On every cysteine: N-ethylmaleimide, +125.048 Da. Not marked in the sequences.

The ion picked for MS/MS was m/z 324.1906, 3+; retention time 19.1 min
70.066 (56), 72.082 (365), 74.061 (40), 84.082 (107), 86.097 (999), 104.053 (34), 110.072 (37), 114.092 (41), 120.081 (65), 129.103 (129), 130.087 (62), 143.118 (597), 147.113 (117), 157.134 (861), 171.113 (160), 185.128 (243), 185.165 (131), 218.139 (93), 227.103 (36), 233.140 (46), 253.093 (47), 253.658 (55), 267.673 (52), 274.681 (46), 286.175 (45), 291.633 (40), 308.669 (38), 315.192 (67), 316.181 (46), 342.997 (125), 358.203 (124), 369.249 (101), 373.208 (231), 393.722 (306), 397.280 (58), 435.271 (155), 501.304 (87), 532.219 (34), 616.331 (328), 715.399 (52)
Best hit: AIAVDKPEK (confidence 0.99)
Mods: none | Explained intensity: 79% | Cleavages seen: 6 of 8 | From protein: protein-serine/threonine phosphatase (PpD3, Q9VH81) | Residues: 172-180 | Organism: Drosophila melanogaster | Measured neutral mass: 969.550 Da | Residues the ladder does not order: A1-I2, P7-E8
Fragment ions:
imm(P): 70.066
imm(V): 72.082
y1++: 74.061
imm(K-NH3): 84.082
imm(L/I): 86.097
y1-H2O: 129.103
y1-NH3: 130.087
AV-CO internal: 143.118
y1: 147.113
a2: 157.134
AV internal: 171.113
b2: 185.128
PE internal: 227.103
y5++: 308.669
y6++: 358.203
y3: 373.208
y7++: 393.722
y4: 501.304
y5: 616.331
y6: 715.399

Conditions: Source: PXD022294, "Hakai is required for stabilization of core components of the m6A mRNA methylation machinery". Biological source: Drosophila melanogaster. Recorded for this sample: strain: S2R+; material: cells; silac mix: Hakai knockdown (heavy) vs lacZ control knockdown (light), forward. The digest was prepared with trypsin. MS instrument: Q Exactive Plus | fragmentation: HCD.